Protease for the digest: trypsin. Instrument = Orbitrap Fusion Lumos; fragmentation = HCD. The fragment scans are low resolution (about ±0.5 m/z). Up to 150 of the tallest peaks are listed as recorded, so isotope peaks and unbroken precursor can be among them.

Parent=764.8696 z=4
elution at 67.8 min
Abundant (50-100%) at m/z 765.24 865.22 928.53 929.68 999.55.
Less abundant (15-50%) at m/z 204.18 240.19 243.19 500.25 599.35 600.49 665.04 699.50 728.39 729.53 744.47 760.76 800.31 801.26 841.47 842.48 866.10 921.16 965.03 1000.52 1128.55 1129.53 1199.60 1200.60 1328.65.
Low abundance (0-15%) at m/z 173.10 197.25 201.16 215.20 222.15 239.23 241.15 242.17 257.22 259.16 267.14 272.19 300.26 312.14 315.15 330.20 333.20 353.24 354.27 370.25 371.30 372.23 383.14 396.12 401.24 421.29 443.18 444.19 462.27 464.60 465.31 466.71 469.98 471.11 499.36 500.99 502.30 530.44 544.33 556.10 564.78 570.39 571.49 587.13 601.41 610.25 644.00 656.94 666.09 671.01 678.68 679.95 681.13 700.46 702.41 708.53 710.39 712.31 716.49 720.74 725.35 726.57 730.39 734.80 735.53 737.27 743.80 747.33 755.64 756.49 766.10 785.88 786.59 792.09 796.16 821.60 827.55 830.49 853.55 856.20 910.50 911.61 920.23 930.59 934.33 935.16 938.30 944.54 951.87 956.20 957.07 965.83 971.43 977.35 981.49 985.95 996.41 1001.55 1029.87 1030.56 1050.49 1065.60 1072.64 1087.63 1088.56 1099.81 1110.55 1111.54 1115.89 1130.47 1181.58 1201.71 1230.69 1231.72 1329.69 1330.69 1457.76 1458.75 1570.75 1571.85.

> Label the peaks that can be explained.
204.18 = y2, 333.20 = y3, 462.27 = y4, 599.35 = y5, 300.26 = y5++, 728.39 = y6, 841.47 = y7, 421.29 = y7++, 928.53 = y8, 999.55 = y9, 500.25 = y9++, 1128.55 = y10, 564.78 = y10++, 1199.60 = y11, 1328.65 = y12, 1457.76 = y13, 1570.75 = y14, 785.88 = y14++, 821.60 = y15++, 1115.89 = y20++, 257.22 = b2, 370.25 = b3, 499.36 = b4, 570.39 = b5, 699.50 = b6, 827.55 = b7, 1087.63 = b9, 544.33 = b9++, 708.53 = b12++, 800.31 = b14++, 929.68 = b16++, 965.03 = b17++, 315.15 = y3-H2O, 910.50 = y8-H2O, 981.49 = y9-H2O, 1110.55 = y10-H2O, 1181.58 = y11-H2O, 239.23 = b2-H2O, 240.19 = b2-NH3, 353.24 = b3-NH3, 956.20 = b17-H2O++, 665.04 = b11++ or y12++, 710.39 = y6-H2O or b19+++, 865.22 = b15++ or y16++, 760.76 = parent-H2O++++, 700.46 = b6 isotope, 1000.52 = y9 isotope, 1129.53 = y10 isotope, 1329.69 = y12 isotope, 1458.75 = y13 isotope, 1571.85 = y14 isotope

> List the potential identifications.
KQLEAEKMELQSALEEAEASLEHEEGK (prob. 0.90)